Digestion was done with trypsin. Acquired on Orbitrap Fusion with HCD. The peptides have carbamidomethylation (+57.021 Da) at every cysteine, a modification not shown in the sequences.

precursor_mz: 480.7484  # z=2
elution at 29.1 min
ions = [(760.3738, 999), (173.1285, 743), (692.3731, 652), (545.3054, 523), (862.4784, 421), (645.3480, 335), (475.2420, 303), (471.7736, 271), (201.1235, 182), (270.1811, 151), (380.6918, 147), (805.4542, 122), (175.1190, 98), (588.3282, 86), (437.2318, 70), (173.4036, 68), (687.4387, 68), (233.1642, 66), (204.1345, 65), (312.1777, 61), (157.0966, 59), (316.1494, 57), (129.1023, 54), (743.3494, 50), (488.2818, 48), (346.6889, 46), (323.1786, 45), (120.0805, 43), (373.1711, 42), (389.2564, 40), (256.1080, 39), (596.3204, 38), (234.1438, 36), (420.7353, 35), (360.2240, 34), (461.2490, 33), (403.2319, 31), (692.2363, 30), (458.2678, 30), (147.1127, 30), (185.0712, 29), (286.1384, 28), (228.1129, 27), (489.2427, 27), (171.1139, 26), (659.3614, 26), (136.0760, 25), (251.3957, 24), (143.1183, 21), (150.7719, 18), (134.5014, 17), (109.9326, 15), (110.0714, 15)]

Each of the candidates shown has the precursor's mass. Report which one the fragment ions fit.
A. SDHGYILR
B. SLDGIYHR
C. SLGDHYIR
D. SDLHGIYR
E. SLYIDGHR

The peptide is SLDGIYHR (B). Looking at matched b and y ions, we get 2 for A, 12 for B, 7 for C, 5 for D and 6 for E.

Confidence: firm
Peak annotations: {"Imm-H": 110.0714, "Imm-Y": 136.0760, "GI-CO internal": 143.1183, "GI internal": 171.1139, "a2": 173.1285, "y1": 175.1190, "b2": 201.1235, "LDG internal": 286.1384, "y2": 312.1777, "b3": 316.1494, "y5^2+": 323.1786, "b4": 373.1711, "y6^2+": 380.6918, "y7^2+": 437.2318, "y3": 475.2420, "y4": 588.3282, "y5": 645.3480, "y6-NH3": 743.3494, "y6": 760.3738}